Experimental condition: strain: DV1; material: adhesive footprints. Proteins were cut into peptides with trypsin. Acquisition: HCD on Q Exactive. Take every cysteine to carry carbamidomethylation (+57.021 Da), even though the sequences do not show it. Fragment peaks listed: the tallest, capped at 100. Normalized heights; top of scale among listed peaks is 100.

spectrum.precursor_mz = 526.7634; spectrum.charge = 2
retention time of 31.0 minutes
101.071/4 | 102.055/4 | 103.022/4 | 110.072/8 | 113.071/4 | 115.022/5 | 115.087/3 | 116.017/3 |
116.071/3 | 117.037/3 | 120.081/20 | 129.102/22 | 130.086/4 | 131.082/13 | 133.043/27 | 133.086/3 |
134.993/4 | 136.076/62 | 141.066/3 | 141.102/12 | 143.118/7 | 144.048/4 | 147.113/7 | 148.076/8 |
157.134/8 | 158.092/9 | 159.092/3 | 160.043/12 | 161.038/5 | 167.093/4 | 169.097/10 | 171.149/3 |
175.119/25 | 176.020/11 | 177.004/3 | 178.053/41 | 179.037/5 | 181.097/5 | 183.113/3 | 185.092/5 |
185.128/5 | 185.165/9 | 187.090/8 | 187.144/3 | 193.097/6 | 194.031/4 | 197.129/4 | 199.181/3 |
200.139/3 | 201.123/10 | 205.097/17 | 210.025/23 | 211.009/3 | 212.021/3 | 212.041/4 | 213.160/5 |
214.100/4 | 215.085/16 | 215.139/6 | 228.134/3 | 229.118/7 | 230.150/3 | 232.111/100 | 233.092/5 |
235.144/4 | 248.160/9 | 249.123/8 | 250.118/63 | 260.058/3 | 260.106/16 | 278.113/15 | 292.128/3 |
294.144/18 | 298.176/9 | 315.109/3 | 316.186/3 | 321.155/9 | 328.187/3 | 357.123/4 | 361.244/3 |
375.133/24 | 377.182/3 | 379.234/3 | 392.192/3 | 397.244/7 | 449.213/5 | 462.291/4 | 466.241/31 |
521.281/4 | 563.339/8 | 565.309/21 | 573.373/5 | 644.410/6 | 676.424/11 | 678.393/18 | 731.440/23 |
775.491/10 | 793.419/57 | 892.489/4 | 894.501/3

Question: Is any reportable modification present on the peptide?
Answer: The answer is no.

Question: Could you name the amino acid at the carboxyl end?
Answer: Arginine, written R.

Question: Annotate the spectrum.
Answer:
m/z 175.12: y1 +R
m/z 466.24: y4 +GAY
m/z 565.31: y5 +V
m/z 678.39: y6 +L
m/z 793.42: y7 +D
m/z 892.49: y8 +V
m/z 260.11: b2 +CV
m/z 375.13: b3 +D
m/z 158.09: y1-17
m/z 321.16: y2-17
m/z 392.19: y3-17
m/z 449.21: y4-17
m/z 357.12: b3-18
m/z 133.04: a1
m/z 232.11: a2
m/z 228.13: internal-VGA
m/z 292.13: internal-GAY
m/z 328.19: internal-VDL
m/z 136.08: immonium Y

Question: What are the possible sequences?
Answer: CVDLVGAYR (prob. 0.99)

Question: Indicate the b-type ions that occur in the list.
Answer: b2 and b3.